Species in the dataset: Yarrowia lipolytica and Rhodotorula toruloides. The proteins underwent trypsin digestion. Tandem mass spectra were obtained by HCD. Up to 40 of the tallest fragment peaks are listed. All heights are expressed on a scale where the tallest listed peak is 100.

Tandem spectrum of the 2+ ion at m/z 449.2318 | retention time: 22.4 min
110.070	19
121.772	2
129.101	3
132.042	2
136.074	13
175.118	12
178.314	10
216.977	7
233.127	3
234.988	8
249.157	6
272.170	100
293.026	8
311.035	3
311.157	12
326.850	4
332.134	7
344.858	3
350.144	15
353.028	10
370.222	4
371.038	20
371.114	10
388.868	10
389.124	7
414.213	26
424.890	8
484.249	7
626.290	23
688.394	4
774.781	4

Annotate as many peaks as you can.
y1 +R 175.118 | y2 +P 272.170 | y4 +PD 484.249 | y5²⁺ +H 311.157 | b3 +LYH 414.213 | b5 +PD 626.290 | a2 249.157 | internal HPD 350.144 | imm. H 110.070 | imm. Y 136.074

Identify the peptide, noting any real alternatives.
LYHPDPR (prob. 85%)

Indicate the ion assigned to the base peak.
The annotation at m/z 272.170 is y2, which stands for the last 2 residues (PR), charge 1+.

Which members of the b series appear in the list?
b3 and b5.